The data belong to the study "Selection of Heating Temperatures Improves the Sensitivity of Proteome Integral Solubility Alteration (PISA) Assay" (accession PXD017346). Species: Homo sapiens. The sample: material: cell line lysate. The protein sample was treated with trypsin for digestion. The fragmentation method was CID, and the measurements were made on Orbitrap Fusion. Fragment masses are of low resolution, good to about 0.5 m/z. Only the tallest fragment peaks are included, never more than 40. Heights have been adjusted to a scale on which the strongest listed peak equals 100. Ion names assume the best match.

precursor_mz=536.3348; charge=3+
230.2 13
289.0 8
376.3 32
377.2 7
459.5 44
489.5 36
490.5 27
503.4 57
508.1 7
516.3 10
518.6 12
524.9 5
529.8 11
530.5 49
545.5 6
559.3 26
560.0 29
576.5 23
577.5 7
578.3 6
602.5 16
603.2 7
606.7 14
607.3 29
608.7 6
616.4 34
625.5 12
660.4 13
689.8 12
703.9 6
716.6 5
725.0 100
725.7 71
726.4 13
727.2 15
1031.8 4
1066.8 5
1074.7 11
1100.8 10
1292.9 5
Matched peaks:
y1 376.3
y2 489.5
y3 602.5
b7++ 503.4
b8++ 560.0
b9++ 616.4
b8-H2O 1100.8
b9-H2O++ 607.3
p-H2O+++ 530.5
y1 isotope 377.2
Peptide: [+229.1629]-NVQGIIEILK[+229.1629] with a sodium ion in place of a proton (+21.982 Da) (unlocalised), 90%
From protein: Leucine-rich PPR motif-containing protein, mitochondrial (LRPPRC, P42704)
Species: Homo sapiens
Precursor neutral mass: 1605.983 Da